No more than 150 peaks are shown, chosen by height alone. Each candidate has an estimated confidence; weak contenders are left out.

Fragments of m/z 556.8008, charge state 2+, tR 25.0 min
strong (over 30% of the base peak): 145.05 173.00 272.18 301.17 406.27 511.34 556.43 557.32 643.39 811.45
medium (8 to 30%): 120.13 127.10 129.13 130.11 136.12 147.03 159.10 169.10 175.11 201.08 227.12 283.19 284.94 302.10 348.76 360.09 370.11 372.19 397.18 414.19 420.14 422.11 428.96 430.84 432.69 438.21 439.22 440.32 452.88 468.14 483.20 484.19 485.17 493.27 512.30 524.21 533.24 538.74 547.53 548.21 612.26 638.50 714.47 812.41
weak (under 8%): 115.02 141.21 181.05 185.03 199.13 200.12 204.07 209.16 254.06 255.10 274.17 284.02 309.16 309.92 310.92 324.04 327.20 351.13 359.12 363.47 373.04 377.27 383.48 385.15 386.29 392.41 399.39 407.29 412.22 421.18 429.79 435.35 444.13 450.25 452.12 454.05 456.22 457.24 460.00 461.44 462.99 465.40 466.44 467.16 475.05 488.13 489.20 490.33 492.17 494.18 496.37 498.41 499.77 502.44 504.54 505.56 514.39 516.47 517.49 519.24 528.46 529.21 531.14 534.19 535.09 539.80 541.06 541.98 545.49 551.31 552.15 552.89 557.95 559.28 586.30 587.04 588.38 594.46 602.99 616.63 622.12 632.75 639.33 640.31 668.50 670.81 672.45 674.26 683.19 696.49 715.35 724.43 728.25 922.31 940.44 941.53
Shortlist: {"TAEPAGTLAPGK": "confident, 99%"}
Chemical formula: C48H81N13O17 | Theoretical neutral mass: 1111.5873 Da | Explained intensity: 36% | Cleavages seen: 10 of 11 | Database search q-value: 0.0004 | From protein: DNA ligase (ATP) (ligD, A0ABU5LUX2) | Residues: 17-28 | Measured neutral mass: 1111.587 Da
Peak identities: 129.13 (y(1)-H2O) | 145.05 (a(2)) | 147.03 (y(1)) | 173.00 (b(2)) | 204.07 (y(2)) | 274.17 (a(3)) | 283.19 (y(3)-H2O) | 301.17 (y(3)) | 302.10 (b(3)) | 372.19 (y(4)) | 373.04 (y(4)+i) | 406.27 (y(9)(2+)) | 485.17 (y(5)) | 586.30 (y(6)) | 643.39 (y(7)) | 714.47 (y(8)) | 715.35 (y(8)+i) | 811.45 (y(9))

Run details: The study's record names Rhizobium sp. Leaf68 and Sphingomonas sp. Leaf257. Cell pellets lysed in urea with sonication, reduced, alkylated, trypsin digested, C18 desalted; analysed by nanoUPLC on Orbitrap Fusion Tribrid, 3% ACN/0.1% FA resolubilization. Cleavage enzyme: trypsin. Spectra from Orbitrap Fusion, fragmentation method HCD. Expect fragment mass errors of up to 0.5 m/z.